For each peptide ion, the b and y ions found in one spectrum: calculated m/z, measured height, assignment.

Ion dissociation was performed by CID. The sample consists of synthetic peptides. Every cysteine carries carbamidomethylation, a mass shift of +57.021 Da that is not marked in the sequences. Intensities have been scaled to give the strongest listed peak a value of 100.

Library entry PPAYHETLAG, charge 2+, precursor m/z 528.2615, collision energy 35
(490.745 : 100) b9(2+)
(455.227 : 73) b8(2+)
(398.685 : 21) b7(2+)
(909.446 : 11) b8
(796.362 : 10) b7
(695.315 : 5) b6
(490.251 : 4) y5
(566.272 : 4) b5
(479.735 : 3) y9(2+)
(348.161 : 2) b6(2+)
(958.463 : 2) y9
(260.160 : 1) y3
(429.213 : 1) b4
(627.310 : 1) y6

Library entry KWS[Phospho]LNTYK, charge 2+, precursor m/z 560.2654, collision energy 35
(638.351 : 100) y5
(315.182 : 94) b2
(805.349 : 85) y6
(991.428 : 71) y7
(411.224 : 65) y3
(525.267 : 64) y4
(298.136 : 56) b4(2+)
(973.418 : 38) b7
(310.176 : 37) y2
(709.307 : 33) b5
(496.218 : 28) y7(2+)
(482.180 : 25) b3
(487.213 : 24) b7(2+)
(810.355 : 16) b6
(355.157 : 10) b5(2+)
(405.681 : 6) b6(2+)
(263.137 : 5) y4(2+)
(403.178 : 4) y6(2+)
(595.264 : 3) b4

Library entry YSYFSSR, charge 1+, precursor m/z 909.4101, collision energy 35
(659.315 : 100) y5
(414.166 : 67) b3
(496.251 : 45) y4
(561.234 : 33) b4
(648.266 : 29) b5
(746.347 : 26) y6
(349.183 : 21) y3
(735.298 : 19) b6
(262.151 : 17) y2

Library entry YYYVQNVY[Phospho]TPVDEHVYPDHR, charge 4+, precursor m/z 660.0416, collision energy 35
(854.362 : 100) y13(2+)
(682.323 : 64) y11(2+)
(732.847 : 44) y12(2+)
(640.947 : 27) y15(3+)
(771.011 : 27) y18(3+)
(831.367 : 20) b6
(717.324 : 18) b5
(602.933 : 14) y14(3+)
(455.218 : 13) y11(3+)
(683.634 : 13) y16(3+)
(589.266 : 11) b4
(312.178 : 10) y2
(327.134 : 9) b2
(488.900 : 9) y12(3+)
(930.436 : 9) b7
(490.197 : 8) b3
(526.749 : 8) y8(2+)
(633.797 : 7) y10(2+)
(960.917 : 7) y15(2+)
(569.910 : 6) y13(3+)
(903.896 : 6) y14(2+)
(524.258 : 4) y4
(1057.451 : 4) b16(2+)
(1173.465 : 4) b8
(825.365 : 2) y19(3+)
(1052.491 : 2) y8
(1156.013 : 2) y18(2+)
(1274.513 : 2) b9
(262.632 : 1) y4(2+)
(462.228 : 1) y7(2+)
(687.321 : 1) y5
(786.389 : 1) y6

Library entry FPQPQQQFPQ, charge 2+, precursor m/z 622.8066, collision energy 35
(1001.484 : 100) b8
(244.129 : 52) y2
(854.416 : 14) b7
(391.198 : 11) y3
(1097.537 : 9) y9
(872.426 : 7) y7
(1098.537 : 7) b9
(598.298 : 5) b5
(245.128 : 4) b2
(647.315 : 4) y5
(726.357 : 4) b6
(373.187 : 3) b3
(519.256 : 3) y4

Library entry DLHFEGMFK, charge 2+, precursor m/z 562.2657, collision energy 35
(448.210 : 100) y7(2+)
(758.354 : 32) y6
(504.752 : 23) y8(2+)
(366.177 : 12) b3
(611.286 : 9) y5
(895.413 : 8) y7
(482.243 : 7) y4
(294.181 : 5) y2
(830.350 : 5) b7
(977.419 : 5) b8
(513.246 : 4) b4
(642.288 : 4) b5
(489.213 : 1) b8(2+)
(699.310 : 1) b6

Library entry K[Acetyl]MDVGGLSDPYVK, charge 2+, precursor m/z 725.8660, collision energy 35
(935.483 : 100) y9
(708.356 : 69) y6
(506.297 : 66) y4
(1149.579 : 52) y11
(945.435 : 40) b9
(417.180 : 31) b3
(878.462 : 27) y8
(516.249 : 26) b4
(1034.552 : 22) y10
(1304.619 : 21) b12
(743.376 : 20) b7
(302.153 : 13) b2
(573.270 : 12) b5
(621.324 : 12) y5
(630.292 : 10) b6
(830.408 : 10) b8
(652.813 : 9) b12(2+)
(821.440 : 9) y7
(1280.619 : 5) y12
(603.279 : 4) b11(2+)
(1205.551 : 4) b11
(246.181 : 2) y2
(315.649 : 2) b6(2+)
(521.747 : 2) b10(2+)
(468.245 : 1) y9(2+)
(517.779 : 1) y10(2+)

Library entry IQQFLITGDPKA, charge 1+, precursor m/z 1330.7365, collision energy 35
(1016.541 : 100) b9
(743.445 : 64) b6
(630.361 : 42) b5
(844.493 : 21) b7
(1241.689 : 16) b11
(588.299 : 11) y6
(701.383 : 10) y7
(901.514 : 10) b8
(517.277 : 9) b4
(1089.594 : 8) y10
(814.467 : 7) y8
(487.251 : 6) y5
(961.535 : 5) y9
(1217.652 : 4) y11
(1113.594 : 3) b10

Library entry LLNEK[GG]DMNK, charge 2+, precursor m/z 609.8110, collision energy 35
(992.447 : 100) y7
(496.727 : 88) y7(2+)
(553.269 : 61) y8(2+)
(749.361 : 53) y5
(507.223 : 39) y4
(878.404 : 30) y6
(392.196 : 25) y3
(827.426 : 23) b6
(958.466 : 22) b7
(227.175 : 20) b2
(712.399 : 19) b5
(470.261 : 17) b4
(1072.509 : 13) b8
(261.156 : 12) y2
(341.218 : 10) b3
(356.703 : 6) b5(2+)
(439.705 : 6) y6(2+)
(479.737 : 5) b7(2+)
(375.184 : 3) y5(2+)
(536.758 : 3) b8(2+)
(1105.531 : 3) y8

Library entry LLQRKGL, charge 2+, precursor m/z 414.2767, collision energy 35
(357.735 : 100) y6(2+)
(601.378 : 71) y5
(301.193 : 18) y5(2+)
(348.729 : 17) b6(2+)
(227.175 : 13) b2
(639.430 : 13) b5
(714.462 : 11) y6
(473.319 : 10) y4
(189.123 : 5) y2
(317.218 : 4) y3
(320.219 : 4) b5(2+)
(511.335 : 4) b4
(355.234 : 2) b3
(696.452 : 2) b6
(132.102 : 1) y1

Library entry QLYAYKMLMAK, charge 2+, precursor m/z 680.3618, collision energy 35
(1118.574 : 100) y9
(559.790 : 72) y9(2+)
(884.473 : 58) y7
(955.510 : 58) y8
(721.410 : 41) y6
(593.315 : 34) y5
(607.309 : 18) b10(2+)
(405.213 : 17) b3
(462.274 : 13) y4
(616.333 : 13) y10(2+)
(349.190 : 12) y3
(1213.611 : 12) b10
(218.150 : 11) y2
(478.259 : 11) y8(2+)
(242.150 : 10) b2
(639.314 : 10) b5
(476.250 : 9) b4
(1142.574 : 9) b9
(1011.533 : 8) b8
(361.209 : 4) y6(2+)
(442.740 : 4) y7(2+)
(898.449 : 4) b7
(1231.658 : 4) y10
(767.409 : 3) b6
(506.270 : 2) b8(2+)